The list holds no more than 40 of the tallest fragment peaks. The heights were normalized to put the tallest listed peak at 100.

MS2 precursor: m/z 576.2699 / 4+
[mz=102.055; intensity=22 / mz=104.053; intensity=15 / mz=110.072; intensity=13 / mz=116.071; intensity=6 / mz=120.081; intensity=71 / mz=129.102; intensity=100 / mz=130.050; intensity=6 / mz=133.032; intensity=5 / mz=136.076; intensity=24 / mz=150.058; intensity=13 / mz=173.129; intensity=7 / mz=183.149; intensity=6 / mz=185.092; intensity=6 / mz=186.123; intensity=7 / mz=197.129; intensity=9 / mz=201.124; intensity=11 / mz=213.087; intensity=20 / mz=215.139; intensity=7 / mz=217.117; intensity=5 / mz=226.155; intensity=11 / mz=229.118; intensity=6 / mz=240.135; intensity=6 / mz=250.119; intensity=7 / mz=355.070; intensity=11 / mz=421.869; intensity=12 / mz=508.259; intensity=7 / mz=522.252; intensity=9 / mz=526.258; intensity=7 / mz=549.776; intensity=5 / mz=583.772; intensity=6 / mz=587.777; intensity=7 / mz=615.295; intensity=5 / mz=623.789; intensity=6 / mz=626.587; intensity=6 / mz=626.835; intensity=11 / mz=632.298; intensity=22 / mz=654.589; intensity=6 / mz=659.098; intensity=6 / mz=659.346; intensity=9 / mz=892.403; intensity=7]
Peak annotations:
- y9++, 526.258
- y10++ +D, 583.772
- y11++ +P, 632.298
- y11+++, 421.869
- b7, 892.403
- y11-NH3++, 623.789
- a2, 250.119
- imm. E, 102.055
- imm. M, 104.053
- imm. H, 110.072
- imm. F, 120.081
- imm. Y, 136.076
Peptide call: NYKVEEEFPDLSKHNNHMA 60%; or anything else 40%

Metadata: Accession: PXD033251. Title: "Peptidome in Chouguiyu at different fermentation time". The origin of the sample is Siniperca chuatsi. The study profiles the peptidome of Chouguiyu, a traditional fermented mandarin fish, after 0, 4 and 8 days of fermentation, with three samples per time point. It aims to identify ACE inhibitory peptides, their precursor proteins, and the microbes whose proteases may form them. The sample: material: fermented fish (Chouguiyu); treatment: spontaneous fermentation; time: 8 days fermentation; extract: peptide extract (0.01 M HCl, ethanol deproteinised). Digestion enzyme: none used. Tandem mass spectra were obtained on Q Exactive HF by means of HCD fragmentation.